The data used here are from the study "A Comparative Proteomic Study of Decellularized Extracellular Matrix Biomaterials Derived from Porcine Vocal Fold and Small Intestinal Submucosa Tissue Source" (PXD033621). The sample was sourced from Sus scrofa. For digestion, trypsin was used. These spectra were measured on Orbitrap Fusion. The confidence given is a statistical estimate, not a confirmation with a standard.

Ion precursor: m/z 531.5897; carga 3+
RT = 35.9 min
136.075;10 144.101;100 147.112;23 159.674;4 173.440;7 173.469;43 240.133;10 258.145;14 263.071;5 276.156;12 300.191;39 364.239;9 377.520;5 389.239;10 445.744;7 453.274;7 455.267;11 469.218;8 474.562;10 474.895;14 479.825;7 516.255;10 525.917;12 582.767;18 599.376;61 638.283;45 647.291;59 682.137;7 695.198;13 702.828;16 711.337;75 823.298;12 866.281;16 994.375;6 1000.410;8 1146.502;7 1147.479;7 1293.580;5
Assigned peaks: 147.11 [y1] | 276.16 [y2] | 389.24 [y3] | 599.38 [y5] | 364.24 [y6++] | 582.77 [y9++] | 1293.58 [y10] | 647.29 [y10++] | 300.19 [b2] | 866.28 [b6] | 994.38 [b7] | 258.15 [y2-H2O] | 1146.50 [y9-H2O] | 638.28 [y10-H2O++] | 525.92 [parent-NH3+++] | 453.27 [internal PLLE]
Likeliest peptide: LK(+58.01)EC(+58.01)C(+58.01)DKPLLEK
ID confidence: about even
Neutral mass: 1591.747 Da